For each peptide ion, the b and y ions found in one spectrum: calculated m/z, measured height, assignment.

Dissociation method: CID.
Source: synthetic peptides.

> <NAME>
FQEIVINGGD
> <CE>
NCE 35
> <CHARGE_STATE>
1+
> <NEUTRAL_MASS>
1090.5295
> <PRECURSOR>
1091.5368
#MZ	RelativeIntensity	Ion
362.131	2	y_4
405.177	11	b_3
475.215	16	y_5
518.261	18	b_4
574.283	31	y_6
617.329	69	b_5
687.367	12	y_7
730.413	100	b_6
816.410	15	y_8
844.456	43	b_7
901.478	42	b_8
944.468	2	y_9
958.499	56	b_9

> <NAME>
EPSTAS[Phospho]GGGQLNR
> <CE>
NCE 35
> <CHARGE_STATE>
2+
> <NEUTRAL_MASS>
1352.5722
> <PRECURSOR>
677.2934
#MZ	RelativeIntensity	Ion
289.162	53	y_2
351.188	3	y_7^2
402.246	59	y_3
415.182	2	b_4
434.687	1	y_8^2
470.206	3	y_9^2
486.219	3	b_5
520.730	14	y_10^2
530.305	17	y_4
564.246	31	y_11^2
587.326	36	y_5
612.772	19	y_12^2
644.347	52	y_6
653.218	11	b_6
701.369	42	y_7
710.239	3	b_7
767.261	1	b_8
824.282	4	b_9
868.367	100	y_8
939.404	23	y_9
952.341	4	b_10
1040.452	6	y_10
1065.425	2	b_11
1127.484	4	y_11
1179.468	5	b_12

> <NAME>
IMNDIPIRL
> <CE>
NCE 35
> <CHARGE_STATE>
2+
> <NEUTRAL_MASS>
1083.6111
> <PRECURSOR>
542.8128
#MZ	RelativeIntensity	Ion
245.132	13	b_2
288.203	5	y_2
359.175	11	b_3
401.287	2	y_3
420.751	10	y_7^2
474.202	11	b_4
477.265	100	b_8^2
486.271	21	y_8^2
498.340	84	y_4
587.286	27	b_5
611.424	10	y_5
726.451	28	y_6
797.423	2	b_7
840.494	43	y_7
953.524	13	b_8
971.534	3	y_8

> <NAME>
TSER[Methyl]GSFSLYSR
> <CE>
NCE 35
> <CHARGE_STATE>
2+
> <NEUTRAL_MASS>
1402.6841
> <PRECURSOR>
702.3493
#MZ	RelativeIntensity	Ion
262.151	9	y_2
316.654	2	b_6^2
318.130	3	b_3
386.703	3	y_6^2
390.188	6	b_7^2
425.214	11	y_3
430.219	5	y_7^2
458.730	2	y_8^2
488.246	11	b_4
490.246	4	b_9^2
538.298	15	y_4
543.788	100	y_9^2
545.268	11	b_5
608.309	11	y_10^2
615.293	7	b_11^2
625.330	12	y_5
632.300	7	b_6
651.826	10	y_11^2
772.399	15	y_6
779.368	4	b_7
859.431	16	y_7
866.400	9	b_8
916.452	69	y_8
979.484	27	b_9
1086.569	1	y_9
1142.548	25	b_10
1215.612	8	y_10
1229.580	16	b_11

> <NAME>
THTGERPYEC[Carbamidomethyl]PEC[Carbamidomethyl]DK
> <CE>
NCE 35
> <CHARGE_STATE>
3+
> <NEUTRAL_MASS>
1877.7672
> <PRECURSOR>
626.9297
#MZ	RelativeIntensity	Ion
239.114	18	b_2
340.162	3	b_3
422.170	3	y_3
536.246	1	b_9^2
599.231	1	y_9^2
616.262	5	b_10^2
648.266	2	y_5
677.282	2	y_10^2
729.309	2	b_12^2
741.803	1	y_11^2
770.314	31	y_12^2
808.296	3	y_6
809.325	1	b_13^2
820.838	100	y_13^2
866.838	5	b_14^2

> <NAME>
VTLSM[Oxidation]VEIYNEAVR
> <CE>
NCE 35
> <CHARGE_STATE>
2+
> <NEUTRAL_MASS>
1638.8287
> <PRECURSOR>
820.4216
#MZ	RelativeIntensity	Ion
274.187	8	y_2
345.224	10	y_3
401.239	4	b_4
474.267	14	y_4
548.275	10	b_5
588.310	55	y_5
620.306	4	y_10^2
647.343	20	b_6
663.822	17	y_11^2
720.364	51	y_12^2
751.373	100	y_6
770.887	8	y_13^2
776.386	24	b_7
864.457	46	y_7
889.470	26	b_8
993.500	95	y_8
1052.533	15	b_9
1092.568	44	y_9
1166.576	6	b_10
1239.604	16	y_10
1295.619	8	b_11
1326.636	18	y_11
1366.656	9	b_12
1439.720	3	y_12
1465.724	14	b_13

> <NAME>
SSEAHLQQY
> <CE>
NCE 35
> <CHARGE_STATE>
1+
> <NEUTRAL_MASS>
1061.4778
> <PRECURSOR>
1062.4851
#MZ	RelativeIntensity	Ion
438.198	2	y_3
512.210	34	b_5
551.282	2	y_4
625.294	90	b_6
688.341	27	y_5
753.353	78	b_7
759.378	23	y_6
881.411	100	b_8
888.421	7	y_7
975.453	1	y_8

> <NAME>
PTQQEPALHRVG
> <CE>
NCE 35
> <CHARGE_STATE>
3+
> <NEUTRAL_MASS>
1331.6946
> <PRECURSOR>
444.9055
#MZ	RelativeIntensity	Ion
199.108	7	b_2
234.638	16	y_4^2
291.180	18	y_5^2
326.698	2	y_6^2
327.166	7	b_3
331.209	11	y_3
375.224	100	y_7^2
455.225	2	b_4
468.268	39	y_4
501.754	5	b_9^2
503.775	20	y_9^2
567.804	43	y_10^2
579.804	7	b_10^2
581.352	30	y_5
584.267	32	b_5
618.328	7	y_11^2
629.339	7	b_11^2
652.389	5	y_6
749.442	7	y_7
752.357	16	b_7
865.441	2	b_8

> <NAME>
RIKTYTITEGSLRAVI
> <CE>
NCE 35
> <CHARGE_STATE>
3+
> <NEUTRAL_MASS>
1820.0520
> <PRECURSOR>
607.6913
#MZ	RelativeIntensity	Ion
231.170	3	y_2
270.192	3	b_2
382.227	3	b_6^2
398.287	5	b_3
438.769	15	b_7^2
458.309	12	y_4
473.272	5	y_9^2
489.293	10	b_8^2
499.335	5	b_4
529.814	5	y_10^2
553.814	50	b_9^2
571.393	15	y_5
580.338	5	y_11^2
582.325	12	b_10^2
658.425	18	y_6
662.398	5	b_5
682.383	5	b_12^2
715.446	75	y_7
760.433	18	b_13^2
763.446	8	b_6
795.952	83	b_14^2
844.489	35	y_8
845.486	100	b_15^2
876.530	15	b_7
945.536	43	y_9
1058.620	3	y_10

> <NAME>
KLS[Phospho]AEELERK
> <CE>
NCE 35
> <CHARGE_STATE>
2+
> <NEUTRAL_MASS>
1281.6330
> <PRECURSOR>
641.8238
#MZ	RelativeIntensity	Ion
242.186	15	b_2
303.214	12	y_2
305.136	5	b_5^2
369.657	2	b_6^2
409.185	6	b_3
426.199	4	b_7^2
432.257	10	y_3
480.222	3	b_4
490.720	5	b_8^2
521.234	10	y_8^2
545.341	16	y_4
568.771	35	b_9^2
577.776	100	y_9^2
609.264	50	b_5
674.383	9	y_5
738.307	7	b_6
803.426	6	y_6
851.391	2	b_7
874.463	19	y_7
980.434	13	b_8
1041.461	9	y_8
1136.535	6	b_9
1154.545	1	y_9

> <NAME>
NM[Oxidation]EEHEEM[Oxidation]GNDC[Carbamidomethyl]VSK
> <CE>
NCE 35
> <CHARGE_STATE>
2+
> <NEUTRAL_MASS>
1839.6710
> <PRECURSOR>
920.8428
#MZ	RelativeIntensity	Ion
333.213	8	y_3
391.128	8	b_3
458.161	8	b_7^2
493.244	88	y_4
520.171	29	b_4
528.210	17	y_9^2
592.732	8	y_10^2
608.271	12	y_5
617.211	8	b_10^2
657.230	54	b_5
661.261	83	y_11^2
674.724	21	b_11^2
722.314	42	y_6
725.782	17	y_12^2
754.740	25	b_12^2
779.335	62	y_7
786.272	71	b_6
790.304	50	y_13^2
804.274	8	b_13^2
847.790	42	b_14^2
863.821	42	y_14^2
926.371	21	y_8
1055.413	54	y_9
1062.350	38	b_8
1119.372	42	b_9
1184.456	100	y_10
1233.415	17	b_10
1321.515	50	y_11
1348.442	62	b_11
1450.557	29	y_12
1508.472	17	b_12
1579.600	12	y_13
1607.541	42	b_13
1694.573	4	b_14